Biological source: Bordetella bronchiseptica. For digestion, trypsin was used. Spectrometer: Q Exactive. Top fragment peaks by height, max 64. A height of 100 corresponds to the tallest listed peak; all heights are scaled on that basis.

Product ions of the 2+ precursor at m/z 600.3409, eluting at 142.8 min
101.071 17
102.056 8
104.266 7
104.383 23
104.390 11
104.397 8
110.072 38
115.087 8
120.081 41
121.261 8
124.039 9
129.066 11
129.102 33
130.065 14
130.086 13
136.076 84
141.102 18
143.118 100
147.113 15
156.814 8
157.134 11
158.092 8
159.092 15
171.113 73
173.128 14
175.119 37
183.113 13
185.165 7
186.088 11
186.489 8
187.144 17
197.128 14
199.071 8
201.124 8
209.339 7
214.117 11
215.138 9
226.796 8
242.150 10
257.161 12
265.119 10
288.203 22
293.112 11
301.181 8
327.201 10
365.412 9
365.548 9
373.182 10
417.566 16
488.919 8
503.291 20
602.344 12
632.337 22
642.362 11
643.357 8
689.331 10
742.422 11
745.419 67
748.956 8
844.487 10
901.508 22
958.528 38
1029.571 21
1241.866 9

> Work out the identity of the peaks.
102.06 (immonium E); 143.12 (a2); 158.09 (y1-NH3); 171.11 (b2); 175.12 (y1); 186.09 (AGG internal); 214.12 (GGV internal); 242.15 (b3); 288.20 (y2); 327.20 (GGVL internal); 503.29 (y4); 632.34 (y5); 745.42 (y6); 844.49 (y7); 901.51 (y8); 958.53 (y9); 1029.57 (y10)

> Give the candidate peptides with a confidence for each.
GLAGGVLENTLR, almost certain, 99%

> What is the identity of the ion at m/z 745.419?
The peak at m/z 745.419 comes from y6, that is, the last 6 residues (LENTLR), charge 1+.

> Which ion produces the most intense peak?
m/z 143.118 is identified as a2, representing the first 2 residues (GL), charge 1+, minus CO.

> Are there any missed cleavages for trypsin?
None.